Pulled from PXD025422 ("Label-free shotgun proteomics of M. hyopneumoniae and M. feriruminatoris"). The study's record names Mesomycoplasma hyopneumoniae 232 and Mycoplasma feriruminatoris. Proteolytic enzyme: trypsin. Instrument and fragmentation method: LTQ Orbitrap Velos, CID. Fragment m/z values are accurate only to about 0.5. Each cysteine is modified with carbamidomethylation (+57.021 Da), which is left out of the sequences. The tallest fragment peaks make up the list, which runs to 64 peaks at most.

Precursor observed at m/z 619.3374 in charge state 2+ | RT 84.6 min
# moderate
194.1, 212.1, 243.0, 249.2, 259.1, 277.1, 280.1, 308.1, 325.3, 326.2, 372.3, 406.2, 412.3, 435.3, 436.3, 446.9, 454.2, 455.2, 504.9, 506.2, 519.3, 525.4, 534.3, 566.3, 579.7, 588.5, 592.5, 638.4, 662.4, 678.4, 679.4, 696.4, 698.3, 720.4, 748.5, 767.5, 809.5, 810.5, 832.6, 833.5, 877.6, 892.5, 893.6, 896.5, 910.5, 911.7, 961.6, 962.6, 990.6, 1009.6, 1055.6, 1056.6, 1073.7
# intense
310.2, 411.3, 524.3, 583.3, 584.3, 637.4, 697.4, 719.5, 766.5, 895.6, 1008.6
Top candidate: QTLEELLTYK 0.99
Modifications: none
Chemical formula: C56H92N12O19
Precursor mass error: +0.1 ppm
Cleavages seen: 7 of 9
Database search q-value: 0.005
Protein: Membrane protein P80 (mhp363, Q600U1)
Position in protein: 346-355
Species: Mesomycoplasma hyopneumoniae
Measured neutral mass: 1236.660 Da
Annotation:
| m/z | ion |
|---|---|
| 212.1 | b2-H2O |
| 310.2 | y2 |
| 325.3 | b3-H2O |
| 326.2 | b3-NH3 |
| 411.3 | y3 |
| 412.3 | y3 isotope |
| 454.2 | b4-H2O |
| 504.9 | y8^2+ |
| 524.3 | y4 |
| 525.4 | y4 isotope |
| 583.3 | b5-H2O |
| 584.3 | b5-NH3 |
| 637.4 | y5 |
| 638.4 | y5 isotope |
| 696.4 | b6-H2O |
| 697.4 | b6-NH3 |
| 698.3 | b6-NH3 isotope |
| 748.5 | y6-H2O |
| 766.5 | y6 |
| 767.5 | y6 isotope |
| 809.5 | b7-H2O |
| 895.6 | y7 |
| 896.5 | y7 isotope |
| 910.5 | b8-H2O |
| 911.7 | b8-H2O isotope |
| 990.6 | y8-H2O |
| 1008.6 | y8 |
| 1009.6 | y8 isotope |
| 1073.7 | b9-H2O |